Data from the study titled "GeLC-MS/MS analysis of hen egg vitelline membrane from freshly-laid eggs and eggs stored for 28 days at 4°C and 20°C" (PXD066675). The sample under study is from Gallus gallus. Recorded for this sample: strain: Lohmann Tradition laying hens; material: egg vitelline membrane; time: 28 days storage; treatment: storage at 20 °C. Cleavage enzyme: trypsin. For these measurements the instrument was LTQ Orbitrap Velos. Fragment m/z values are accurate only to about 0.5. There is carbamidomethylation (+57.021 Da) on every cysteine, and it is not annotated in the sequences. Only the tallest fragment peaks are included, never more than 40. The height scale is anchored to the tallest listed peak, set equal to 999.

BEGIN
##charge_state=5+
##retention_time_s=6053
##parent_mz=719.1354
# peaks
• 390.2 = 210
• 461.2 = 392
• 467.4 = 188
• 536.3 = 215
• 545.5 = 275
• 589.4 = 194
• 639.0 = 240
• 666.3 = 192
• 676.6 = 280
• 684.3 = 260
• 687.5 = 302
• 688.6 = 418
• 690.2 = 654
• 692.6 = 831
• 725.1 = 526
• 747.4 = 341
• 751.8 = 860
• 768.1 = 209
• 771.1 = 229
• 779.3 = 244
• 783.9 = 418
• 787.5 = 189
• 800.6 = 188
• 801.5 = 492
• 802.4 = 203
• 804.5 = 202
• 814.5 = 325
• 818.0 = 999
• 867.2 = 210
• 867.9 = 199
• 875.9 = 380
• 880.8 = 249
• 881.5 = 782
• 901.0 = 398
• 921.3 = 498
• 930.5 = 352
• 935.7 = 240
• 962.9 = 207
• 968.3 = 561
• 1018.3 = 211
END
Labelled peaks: y3 +TNR 390.2; y4 +A 461.2; y5 +Q 589.4; y6 +T 690.2; y7 +N 804.5; b11²⁺ 639.0; b13²⁺ +GN(+0.98) 725.1; b14²⁺ +W 818.0; b15²⁺ +V 867.2; b18²⁺ +CAA 1018.3; b23³⁺ 881.5; b25³⁺ +FN 968.3; y14²⁺ or b21³⁺ 814.5
Candidate: HGLDNYRGYSLGN(+0.98)WVCAAKFESNFNTQATNR
Assignment confidence: low
Other possibilities: HGLDN(+0.98)YRGYSLGNWVCAAKFESNFNTQATNR - very low
Neutral mass: 3590.641 Da